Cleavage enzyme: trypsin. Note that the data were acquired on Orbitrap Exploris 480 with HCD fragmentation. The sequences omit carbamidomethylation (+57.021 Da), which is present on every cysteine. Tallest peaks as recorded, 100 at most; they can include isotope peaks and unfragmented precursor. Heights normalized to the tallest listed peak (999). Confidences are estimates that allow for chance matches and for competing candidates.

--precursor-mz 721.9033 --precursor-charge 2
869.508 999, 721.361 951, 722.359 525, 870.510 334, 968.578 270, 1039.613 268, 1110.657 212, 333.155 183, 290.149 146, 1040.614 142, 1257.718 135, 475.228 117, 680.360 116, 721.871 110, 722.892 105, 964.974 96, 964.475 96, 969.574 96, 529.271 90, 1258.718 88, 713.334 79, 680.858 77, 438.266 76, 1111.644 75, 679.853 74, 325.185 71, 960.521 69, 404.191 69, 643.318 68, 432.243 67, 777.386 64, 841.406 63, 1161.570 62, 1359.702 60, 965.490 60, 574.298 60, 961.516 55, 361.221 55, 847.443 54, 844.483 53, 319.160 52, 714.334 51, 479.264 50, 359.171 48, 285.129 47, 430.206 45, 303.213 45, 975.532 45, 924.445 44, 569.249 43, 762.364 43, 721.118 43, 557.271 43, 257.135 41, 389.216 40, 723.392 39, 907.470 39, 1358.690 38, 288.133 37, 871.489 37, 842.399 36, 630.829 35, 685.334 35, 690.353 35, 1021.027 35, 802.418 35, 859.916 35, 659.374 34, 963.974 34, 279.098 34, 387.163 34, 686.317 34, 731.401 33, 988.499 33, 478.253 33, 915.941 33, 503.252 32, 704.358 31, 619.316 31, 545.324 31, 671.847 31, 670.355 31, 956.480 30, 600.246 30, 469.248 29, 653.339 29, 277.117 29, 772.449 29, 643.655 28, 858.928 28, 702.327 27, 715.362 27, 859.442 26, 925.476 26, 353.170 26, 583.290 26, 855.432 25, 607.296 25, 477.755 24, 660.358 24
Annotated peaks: y3 at 319.160, int(PLN) at 325.185, b3 at 333.155, b4-NH3 at 387.163, int(FAGI) at 389.216, b4 at 404.191, y4 at 432.243, y5 at 545.324, b6-NH3 at 557.271, b6 at 574.298, b7-H2O at 653.339, y6 at 659.374, y7 at 772.449, y8 at 869.508, y8 M+1 at 870.510, y10 at 1039.613, y10 M+1 at 1040.614, y11 at 1110.657, y12 at 1257.718, y12 M+1 at 1258.718
Sequence: GQFAGIPLNLLGDK
Confidence in the match: near certain, 99%
Modifications: none
Formula: C66H107N17O19
Theoretical neutral mass: 1441.7929 Da
Mass error: -0.6 ppm
Explained intensity: 34%
Backbone bonds with an ion: 9 of 13
Measured neutral mass: 1441.792 Da
Residues whose order the peaks leave open: G1-Q2, G5-I6, G12-K14